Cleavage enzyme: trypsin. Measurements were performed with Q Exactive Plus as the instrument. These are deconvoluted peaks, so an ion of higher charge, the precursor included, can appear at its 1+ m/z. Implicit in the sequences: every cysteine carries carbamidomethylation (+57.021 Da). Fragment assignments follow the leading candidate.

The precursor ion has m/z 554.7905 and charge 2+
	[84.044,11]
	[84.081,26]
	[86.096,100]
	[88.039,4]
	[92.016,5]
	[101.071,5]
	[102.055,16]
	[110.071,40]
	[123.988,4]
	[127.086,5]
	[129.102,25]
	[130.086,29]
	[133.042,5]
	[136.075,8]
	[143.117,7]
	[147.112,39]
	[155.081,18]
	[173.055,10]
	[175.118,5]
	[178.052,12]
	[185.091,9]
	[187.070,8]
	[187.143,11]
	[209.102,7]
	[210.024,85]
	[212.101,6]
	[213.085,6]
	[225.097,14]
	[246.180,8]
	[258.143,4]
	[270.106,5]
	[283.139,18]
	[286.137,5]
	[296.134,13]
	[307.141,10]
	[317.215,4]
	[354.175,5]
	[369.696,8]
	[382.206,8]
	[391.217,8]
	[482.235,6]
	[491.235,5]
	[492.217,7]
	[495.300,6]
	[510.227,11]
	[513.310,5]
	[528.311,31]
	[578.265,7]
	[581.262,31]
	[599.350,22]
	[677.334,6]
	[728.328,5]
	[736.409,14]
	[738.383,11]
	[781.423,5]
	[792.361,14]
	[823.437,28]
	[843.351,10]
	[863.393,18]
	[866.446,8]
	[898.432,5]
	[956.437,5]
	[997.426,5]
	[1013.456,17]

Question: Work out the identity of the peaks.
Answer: 147.112: y1, 246.180: y2, 317.215: y3, 528.311: y5, 599.350: y6, 736.409: y7, 823.437: y8, 173.055: b2, 286.137: b3, 510.227: b5, 581.262: b6, 792.361: b8, 863.393: b9, 129.102: y1-H2O, 130.086: y1-NH3, 492.217: b5-H2O, 88.039: a1, 258.143: a3, 482.235: a5, 209.102: int(HA), 212.101: int(PN), 225.097: int(SH), 283.139: int(APN), 296.134: int(SHA), 354.175: int(APNA), 382.206: int(PNAV), 84.081: imm(K-NH3), 86.096: imm(L/I), 110.071: imm(H)

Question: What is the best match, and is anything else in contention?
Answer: DGISHAPNAVK (almost certain)

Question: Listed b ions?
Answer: b2, b3, b5, b6, b8 and b9.

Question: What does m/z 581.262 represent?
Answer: Peak at m/z 581.262, assigned b6: the first 6 residues (DGISHA), charge 1+.

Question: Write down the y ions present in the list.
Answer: y1, y2, y3, y5, y6, y7 and y8.